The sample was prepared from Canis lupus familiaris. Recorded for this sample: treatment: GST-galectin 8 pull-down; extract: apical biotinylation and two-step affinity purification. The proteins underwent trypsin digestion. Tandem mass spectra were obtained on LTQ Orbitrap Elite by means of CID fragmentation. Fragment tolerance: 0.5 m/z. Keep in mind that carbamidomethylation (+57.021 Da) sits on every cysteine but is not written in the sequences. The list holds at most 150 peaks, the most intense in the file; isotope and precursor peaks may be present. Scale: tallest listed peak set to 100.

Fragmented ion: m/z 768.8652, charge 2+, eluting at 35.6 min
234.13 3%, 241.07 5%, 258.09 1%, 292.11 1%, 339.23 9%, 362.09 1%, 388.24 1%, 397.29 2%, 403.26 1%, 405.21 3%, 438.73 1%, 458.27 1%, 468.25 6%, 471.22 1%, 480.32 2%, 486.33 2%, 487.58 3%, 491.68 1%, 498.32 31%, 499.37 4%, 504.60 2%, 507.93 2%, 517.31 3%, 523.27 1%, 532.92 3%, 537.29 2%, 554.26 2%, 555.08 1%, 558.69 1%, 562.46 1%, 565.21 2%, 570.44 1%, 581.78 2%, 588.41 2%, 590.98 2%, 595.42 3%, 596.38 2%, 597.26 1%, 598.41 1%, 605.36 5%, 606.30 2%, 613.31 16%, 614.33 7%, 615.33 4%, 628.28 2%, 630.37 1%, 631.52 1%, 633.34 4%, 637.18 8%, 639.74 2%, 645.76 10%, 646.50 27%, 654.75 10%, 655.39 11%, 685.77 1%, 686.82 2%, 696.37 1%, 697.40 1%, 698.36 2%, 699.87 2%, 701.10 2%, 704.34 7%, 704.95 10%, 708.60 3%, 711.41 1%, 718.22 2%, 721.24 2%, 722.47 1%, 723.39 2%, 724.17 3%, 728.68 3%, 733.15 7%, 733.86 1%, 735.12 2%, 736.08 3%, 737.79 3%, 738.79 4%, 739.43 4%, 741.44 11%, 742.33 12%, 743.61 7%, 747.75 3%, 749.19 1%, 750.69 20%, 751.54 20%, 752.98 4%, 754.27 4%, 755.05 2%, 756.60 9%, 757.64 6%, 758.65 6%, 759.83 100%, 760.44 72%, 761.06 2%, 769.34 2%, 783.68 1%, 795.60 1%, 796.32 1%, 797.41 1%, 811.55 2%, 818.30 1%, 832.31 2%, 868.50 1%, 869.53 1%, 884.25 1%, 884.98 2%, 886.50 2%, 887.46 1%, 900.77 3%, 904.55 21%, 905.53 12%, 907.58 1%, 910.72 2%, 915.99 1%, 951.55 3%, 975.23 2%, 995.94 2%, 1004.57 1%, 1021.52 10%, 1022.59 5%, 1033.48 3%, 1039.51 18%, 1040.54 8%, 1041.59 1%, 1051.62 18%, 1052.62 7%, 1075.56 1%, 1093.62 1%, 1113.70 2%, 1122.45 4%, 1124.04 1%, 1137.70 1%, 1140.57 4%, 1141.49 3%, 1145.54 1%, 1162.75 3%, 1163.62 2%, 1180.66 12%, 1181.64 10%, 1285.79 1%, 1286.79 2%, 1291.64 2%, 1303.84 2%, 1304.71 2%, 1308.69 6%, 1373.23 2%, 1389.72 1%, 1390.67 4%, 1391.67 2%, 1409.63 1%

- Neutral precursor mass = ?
  Result 1535.716 Da; calc: (m/z − 1.00728) × 2.

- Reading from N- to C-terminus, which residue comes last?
  Residue: lysine (K).

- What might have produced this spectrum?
  EVQEFYKDTYSK (prob. 99%)

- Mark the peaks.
  y_2	234.13
y_3	397.29
y_4	498.32
y_5	613.31
y_6	741.44
y_7	904.55
y_8	1051.62
y_9	1180.66
y_9^2	590.98
y_10	1308.69
y_10^2	654.75
b_4	486.33
b_5	633.34
b_8	1039.51
b_9	1140.57
y_4-H2O	480.32
y_5-H2O	595.42
y_6-H2O	723.39
y_7-H2O	886.50
y_8-H2O	1033.48
y_10-NH3	1291.64
b_3-H2O	339.23
b_4-H2O	468.25
b_8-H2O	1021.52
a_5	605.36
precursor-H2O^2	759.83
y_4+i	499.37
y_5+i	614.33
y_7+i	905.53
b_8+i	1040.54
y_8+i	1052.62
b_9+i	1141.49
y_9+i	1181.64

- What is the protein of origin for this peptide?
  Tetraspanin (CD9, A0A8C0TCZ9), residues 142 to 153.

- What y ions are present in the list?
  y2, y3, y4, y5, y6, y7, y8, y9 and y10.

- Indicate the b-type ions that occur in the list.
  b4, b5, b8 and b9.